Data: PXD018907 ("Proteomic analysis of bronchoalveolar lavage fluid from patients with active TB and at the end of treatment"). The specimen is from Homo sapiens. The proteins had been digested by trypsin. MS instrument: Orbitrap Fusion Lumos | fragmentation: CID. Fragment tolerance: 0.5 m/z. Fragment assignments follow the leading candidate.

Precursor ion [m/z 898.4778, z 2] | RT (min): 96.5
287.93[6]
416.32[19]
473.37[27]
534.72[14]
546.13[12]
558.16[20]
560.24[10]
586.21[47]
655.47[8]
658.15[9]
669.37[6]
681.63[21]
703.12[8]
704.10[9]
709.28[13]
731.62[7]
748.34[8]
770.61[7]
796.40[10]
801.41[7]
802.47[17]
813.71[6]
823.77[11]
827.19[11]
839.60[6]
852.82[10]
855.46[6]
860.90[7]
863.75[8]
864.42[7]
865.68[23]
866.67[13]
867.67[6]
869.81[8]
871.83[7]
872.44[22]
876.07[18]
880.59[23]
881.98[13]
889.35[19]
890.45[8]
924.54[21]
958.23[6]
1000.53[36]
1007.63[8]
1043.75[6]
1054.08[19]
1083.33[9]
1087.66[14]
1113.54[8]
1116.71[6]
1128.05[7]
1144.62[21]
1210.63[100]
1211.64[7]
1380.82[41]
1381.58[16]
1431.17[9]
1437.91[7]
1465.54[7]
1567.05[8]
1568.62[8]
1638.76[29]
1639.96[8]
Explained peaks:
709.28  y5
872.44  y6
1000.53  y7
1113.54  y8
1210.63  y9
1380.82  y11
416.32  b1
473.37  b2
586.21  b3
796.40  b5
924.54  b6
1087.66  b7
1144.62  b8
855.46  y6-NH3
655.47  a4
1116.71  a8
889.35  precursor-H2O^2+
1211.64  y9 M+1
What it could be: {"[+229.1629]-WGLPLQYGWQYR": "99%"}
PTMs: a TMT 6/10/11-plex tag on the N-terminus
Chemical formula: C85[13C]4H123N20[15N]O19
Mass error: +0.1 ppm
Bonds covered: 8 of 11
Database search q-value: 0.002
Source protein: Protein LEG1 homolog (LEG1, Q6P5S2)
Neutral mass: 1794.941 Da
Residues the ladder does not order: W9-R12